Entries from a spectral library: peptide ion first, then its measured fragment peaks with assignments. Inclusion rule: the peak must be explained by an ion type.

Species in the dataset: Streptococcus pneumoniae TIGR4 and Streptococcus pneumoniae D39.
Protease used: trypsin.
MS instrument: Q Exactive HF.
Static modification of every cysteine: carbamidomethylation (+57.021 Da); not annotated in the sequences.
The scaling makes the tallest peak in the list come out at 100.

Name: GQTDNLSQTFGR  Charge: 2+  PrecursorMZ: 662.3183
```
169.061 (36.94) <b2-NH3>
175.119 (30.66) <y1>
186.089 (55.71) <b2>
232.139 (31.93) <y2>
379.207 (17.42) <y3>
480.260 (25.61) <y4>
608.319 (18.02) <y5>
695.352 (100.00) <y6>
808.430 (33.01) <y7>
922.461 (35.64) <y8>
1138.535 (30.27) <y10>
```
Certainty: almost certain, 99%